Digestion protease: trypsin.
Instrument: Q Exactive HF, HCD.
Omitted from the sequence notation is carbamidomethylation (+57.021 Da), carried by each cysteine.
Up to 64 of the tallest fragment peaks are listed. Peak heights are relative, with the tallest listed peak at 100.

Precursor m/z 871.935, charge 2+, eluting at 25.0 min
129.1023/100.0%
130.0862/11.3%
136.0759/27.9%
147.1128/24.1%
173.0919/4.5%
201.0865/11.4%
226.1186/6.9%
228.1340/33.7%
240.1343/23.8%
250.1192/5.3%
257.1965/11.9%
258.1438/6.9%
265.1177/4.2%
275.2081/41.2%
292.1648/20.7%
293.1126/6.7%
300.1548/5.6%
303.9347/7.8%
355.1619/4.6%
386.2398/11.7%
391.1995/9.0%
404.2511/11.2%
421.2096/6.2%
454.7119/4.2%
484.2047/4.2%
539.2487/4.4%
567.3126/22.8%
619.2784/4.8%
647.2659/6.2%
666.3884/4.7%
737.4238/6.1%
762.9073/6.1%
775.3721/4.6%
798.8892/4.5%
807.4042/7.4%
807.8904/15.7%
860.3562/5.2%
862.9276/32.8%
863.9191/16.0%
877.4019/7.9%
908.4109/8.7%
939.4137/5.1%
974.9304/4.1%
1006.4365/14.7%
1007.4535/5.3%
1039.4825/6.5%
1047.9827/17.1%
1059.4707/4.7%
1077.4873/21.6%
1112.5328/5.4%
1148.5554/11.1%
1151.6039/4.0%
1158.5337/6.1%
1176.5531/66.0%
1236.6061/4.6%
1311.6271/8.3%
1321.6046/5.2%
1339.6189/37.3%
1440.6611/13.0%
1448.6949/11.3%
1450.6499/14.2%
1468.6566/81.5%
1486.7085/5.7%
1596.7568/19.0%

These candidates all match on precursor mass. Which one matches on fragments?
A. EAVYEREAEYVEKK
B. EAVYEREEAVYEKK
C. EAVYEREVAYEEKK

(B)
Count the b and y ions that match: 15 for A, 19 for B and 12 for C.

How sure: 0.99
Fragment matches:
129.1023,y1-H2O
130.0862,y1-NH3
136.0759,imm(Y)
147.1128,y1
173.0919,a2
201.0865,b2
240.1343,internal EK-H2O
257.1965,y2-H2O
258.1438,internal EK
265.1177,internal YE-CO
275.2081,y2
293.1126,internal YE
300.1548,b3
386.2398,y3-H2O
404.2511,y3
421.2096,internal YEK
539.2487,b9++
567.3126,y4
666.3884,y5
737.4238,y6
798.8892,b13++
807.4042,y13++
862.9276,precursor-H2O++
877.4019,b7
1006.4365,b8
1059.4707,b9-H2O
1077.4873,b9
1148.5554,a10
1151.6039,y9
1158.5337,b10-H2O
1176.5531,b10
1311.6271,a11
1321.6046,b11-H2O
1339.6189,b11
1440.6611,a12
1450.6499,b12-H2O
1468.6566,b12
1596.7568,b13